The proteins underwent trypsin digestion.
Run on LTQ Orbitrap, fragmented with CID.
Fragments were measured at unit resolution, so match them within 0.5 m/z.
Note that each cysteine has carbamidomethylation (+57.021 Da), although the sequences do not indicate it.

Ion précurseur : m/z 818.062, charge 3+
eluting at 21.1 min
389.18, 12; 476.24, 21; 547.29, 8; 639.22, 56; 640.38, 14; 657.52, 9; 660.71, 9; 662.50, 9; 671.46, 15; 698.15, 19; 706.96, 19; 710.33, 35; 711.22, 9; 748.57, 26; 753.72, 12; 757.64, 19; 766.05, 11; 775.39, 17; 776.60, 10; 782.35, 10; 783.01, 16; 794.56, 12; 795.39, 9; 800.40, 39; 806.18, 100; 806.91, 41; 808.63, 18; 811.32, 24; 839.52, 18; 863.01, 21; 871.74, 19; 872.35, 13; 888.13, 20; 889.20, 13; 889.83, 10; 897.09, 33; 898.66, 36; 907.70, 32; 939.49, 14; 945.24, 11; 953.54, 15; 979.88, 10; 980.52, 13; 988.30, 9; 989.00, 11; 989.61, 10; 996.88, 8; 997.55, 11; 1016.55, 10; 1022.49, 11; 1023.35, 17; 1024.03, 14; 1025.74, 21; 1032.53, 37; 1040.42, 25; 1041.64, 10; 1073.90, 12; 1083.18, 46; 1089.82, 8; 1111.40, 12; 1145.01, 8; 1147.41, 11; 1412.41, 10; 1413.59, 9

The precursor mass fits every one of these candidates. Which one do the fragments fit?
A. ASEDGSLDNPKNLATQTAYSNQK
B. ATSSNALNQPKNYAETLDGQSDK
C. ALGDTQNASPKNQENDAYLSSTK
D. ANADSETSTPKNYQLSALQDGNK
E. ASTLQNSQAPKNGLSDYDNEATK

Choice A (ASEDGSLDNPKNLATQTAYSNQK). For the b and y ions, the match counts are 29 for A, 5 for B, 3 for C, 6 for D and 5 for E.

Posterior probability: 99%
Peaks accounted for: [(389.18, "y3"), (476.24, "y4"), (639.22, "y5"), (640.38, "y5 isotope"), (662.50, "b13-18(2+)"), (671.46, "b13(2+)"), (706.96, "b14(2+)"), (710.33, "y6"), (711.22, "y6 isotope"), (757.64, "b15(2+)"), (775.39, "b8"), (782.35, "y14(2+)"), (811.32, "y7"), (839.52, "y15(2+)"), (863.01, "b17-18(2+)"), (872.35, "b17(2+) or b9-17"), (897.09, "y16(2+)"), (898.66, "b18-18(2+)"), (907.70, "b18(2+)"), (939.49, "y8"), (953.54, "y17(2+)"), (979.88, "b19-18(2+)"), (989.00, "b19(2+)"), (996.88, "y18(2+)"), (1022.49, "y9-18"), (1025.74, "y19(2+)"), (1032.53, "b20(2+)"), (1040.42, "y9"), (1083.18, "y20(2+)"), (1111.40, "y10"), (1147.41, "y21(2+)")]